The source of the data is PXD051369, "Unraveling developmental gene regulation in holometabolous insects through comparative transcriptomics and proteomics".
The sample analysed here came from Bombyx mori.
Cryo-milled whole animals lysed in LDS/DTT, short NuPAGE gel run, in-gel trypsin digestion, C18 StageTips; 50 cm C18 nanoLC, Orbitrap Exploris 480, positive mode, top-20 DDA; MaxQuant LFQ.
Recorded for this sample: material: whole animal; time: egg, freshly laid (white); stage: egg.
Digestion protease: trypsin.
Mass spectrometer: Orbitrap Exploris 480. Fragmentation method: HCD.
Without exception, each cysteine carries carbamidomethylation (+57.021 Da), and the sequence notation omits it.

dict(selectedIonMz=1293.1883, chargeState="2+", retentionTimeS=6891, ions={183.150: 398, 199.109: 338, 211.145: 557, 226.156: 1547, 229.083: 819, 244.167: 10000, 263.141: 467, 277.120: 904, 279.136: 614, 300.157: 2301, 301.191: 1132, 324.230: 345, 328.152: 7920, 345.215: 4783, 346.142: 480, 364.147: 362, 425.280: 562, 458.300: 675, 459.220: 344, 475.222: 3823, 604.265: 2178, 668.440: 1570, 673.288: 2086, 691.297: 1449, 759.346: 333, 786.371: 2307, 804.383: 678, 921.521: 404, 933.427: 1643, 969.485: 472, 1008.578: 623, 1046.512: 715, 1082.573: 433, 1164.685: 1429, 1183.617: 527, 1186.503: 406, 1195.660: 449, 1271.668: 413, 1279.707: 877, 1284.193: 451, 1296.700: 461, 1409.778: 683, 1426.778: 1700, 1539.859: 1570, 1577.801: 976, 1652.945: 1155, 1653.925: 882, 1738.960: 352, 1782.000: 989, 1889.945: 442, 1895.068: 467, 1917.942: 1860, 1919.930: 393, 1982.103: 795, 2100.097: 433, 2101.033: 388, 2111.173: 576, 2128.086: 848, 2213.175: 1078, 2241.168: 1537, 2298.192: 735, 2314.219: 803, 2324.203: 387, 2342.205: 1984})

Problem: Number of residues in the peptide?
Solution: Number of residues: 22.

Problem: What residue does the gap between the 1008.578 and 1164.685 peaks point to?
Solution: The gap equals 156.107 and corresponds to arginine (R), which has a residue mass of 156.101.

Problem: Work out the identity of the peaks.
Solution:
- y2, 244.167
- b3, 328.152
- y3, 345.215
- b4, 475.222
- b7-H2O, 786.371
- a3, 300.157
- b5, 604.265
- b6-H2O, 673.288
- b20, 2342.205
- b16, 1917.942
- y12, 1426.778
- b8, 933.427
- y6, 668.440
- y13, 1539.859
- y2-H2O, 226.156
- b19, 2241.168
- b6, 691.297
- y10, 1164.685
- y14, 1652.945
- a19, 2213.175
- y15, 1782.000
- b13, 1577.801
- internal FE, 277.120
- y11, 1279.707
- b18, 2128.086
- b2, 229.083
- a20, 2314.219
- y17, 1982.103
- b9, 1046.512
- b7, 804.383
- y4, 458.300
- y9, 1008.578
- internal PLIT, 425.280
- internal PL, 211.145
- y16, 1895.068
- precursor-H2O(2+), 1284.193
- a16, 1889.945
- internal PL-CO, 183.150
- b20-H2O, 2324.203
- internal PLI, 324.230
- internal TP, 199.109

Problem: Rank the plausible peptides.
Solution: [+42.0106]-ADVFESLELLFDRPNEPLITPK (very strong, 99%)

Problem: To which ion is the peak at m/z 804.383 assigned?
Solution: mz=804.383; ion=b7; description=the first 7 residues (ADVFESL), charge 1+

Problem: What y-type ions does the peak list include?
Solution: y2, y3, y4, y6, y9, y10, y11, y12, y13, y14, y15, y16 and y17.